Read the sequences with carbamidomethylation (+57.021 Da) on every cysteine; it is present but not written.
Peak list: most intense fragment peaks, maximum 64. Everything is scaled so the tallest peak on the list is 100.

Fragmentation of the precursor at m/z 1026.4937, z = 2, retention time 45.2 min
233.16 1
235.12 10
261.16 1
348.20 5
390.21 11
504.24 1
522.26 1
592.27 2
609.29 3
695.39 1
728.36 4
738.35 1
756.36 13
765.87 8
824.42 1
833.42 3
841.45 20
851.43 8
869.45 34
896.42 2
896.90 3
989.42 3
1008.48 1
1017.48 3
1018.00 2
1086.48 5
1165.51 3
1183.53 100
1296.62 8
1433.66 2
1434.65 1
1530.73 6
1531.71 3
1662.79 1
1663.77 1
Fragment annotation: y4 (390.21) | y9 (989.42) | y10 +P (1086.48) | y11 +P (1183.53) | y11++ (592.27) | y12 +L (1296.62) | y13 +H (1433.66) | y14 +P (1530.73) | y14++ (765.87) | y17++ +SSS (896.42) | b2 +FL (261.16) | b5 +SSS (522.26) | b7 +PH (756.36) | b8 +L (869.45) | b15 (1662.79) | y11-H2O (1165.51) | b5-H2O (504.24) | b7-H2O (738.35) | b8-H2O (851.43) | a2 (233.16) | a8 (841.45) | prec-H2O++ (1017.48) | prec-NH3++ (1018.00) | internal PH (235.12) | internal PHL (348.20)
Putative peptide: FLSSSPHLPPSSYFN[+0.9840]ASGR
Estimated probability: 90%
Modified residues: deamidation on N15
Molecular formula: C93H134N24O29
Cleavages seen: 8 of 18
From protein: Tripeptidyl-peptidase 1 (TPP1, O14773)
Position in protein: 429-447
Observed mass: 2050.973 Da

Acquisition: Origin (species): Homo sapiens. The enzyme used for digestion was trypsin. The fragments were produced by HCD.